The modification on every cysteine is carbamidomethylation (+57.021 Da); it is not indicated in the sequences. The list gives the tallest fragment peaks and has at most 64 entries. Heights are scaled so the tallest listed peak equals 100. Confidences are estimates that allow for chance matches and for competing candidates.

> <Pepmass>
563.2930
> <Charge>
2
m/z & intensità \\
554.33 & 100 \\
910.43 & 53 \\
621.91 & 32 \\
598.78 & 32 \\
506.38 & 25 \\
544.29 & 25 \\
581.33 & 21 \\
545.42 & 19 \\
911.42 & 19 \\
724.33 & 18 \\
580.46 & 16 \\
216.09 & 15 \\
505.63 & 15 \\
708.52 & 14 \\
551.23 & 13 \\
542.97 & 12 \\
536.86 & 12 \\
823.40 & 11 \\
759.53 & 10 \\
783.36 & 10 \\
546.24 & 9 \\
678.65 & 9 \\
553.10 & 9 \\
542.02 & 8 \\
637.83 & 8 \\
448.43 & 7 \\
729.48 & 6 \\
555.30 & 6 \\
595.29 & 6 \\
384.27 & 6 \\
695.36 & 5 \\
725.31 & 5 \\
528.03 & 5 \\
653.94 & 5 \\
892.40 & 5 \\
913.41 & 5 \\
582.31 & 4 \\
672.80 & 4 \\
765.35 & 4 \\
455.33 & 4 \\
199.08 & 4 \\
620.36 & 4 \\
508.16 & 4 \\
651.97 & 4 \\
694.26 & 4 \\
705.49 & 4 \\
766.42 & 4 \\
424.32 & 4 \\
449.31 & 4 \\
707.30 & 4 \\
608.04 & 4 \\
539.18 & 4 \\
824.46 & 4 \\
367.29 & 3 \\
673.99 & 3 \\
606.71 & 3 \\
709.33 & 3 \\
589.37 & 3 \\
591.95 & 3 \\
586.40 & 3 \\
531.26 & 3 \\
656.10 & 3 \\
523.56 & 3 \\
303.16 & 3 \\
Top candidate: SQSVESFTLK (0.99)
Mods: none; Formula: C49H80N12O18; Calculated mass: 1124.5714 Da; Error: +0.1 ppm; Explained intensity: 39%; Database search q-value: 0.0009; Precursor neutral mass: 1124.571 Da
Peak labels: {"199.08": "b2-NH3", "216.09": "b2", "303.16": "b3", "384.27": "b4-H2O", "508.16": "y4", "531.26": "b5", "554.33": "precursor-H2O²⁺", "595.29": "y5", "707.30": "y6-NH3", "724.33": "y6", "725.31": "y6 M+1", "765.35": "b7", "823.40": "y7", "824.46": "y7 M+1", "892.40": "y8-H2O", "910.43": "y8", "911.42": "y8 M+1"}

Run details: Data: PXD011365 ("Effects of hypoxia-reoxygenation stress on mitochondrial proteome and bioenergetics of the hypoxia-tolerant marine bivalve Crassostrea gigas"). Sample source (organism): Magallana gigas. Sample details: material: gill mitochondria; extract: phosphoprotein-enriched mitochondrial proteins. Proteins were subjected to digestion with trypsin. MS2 resolution: low (0.5 m/z tolerance).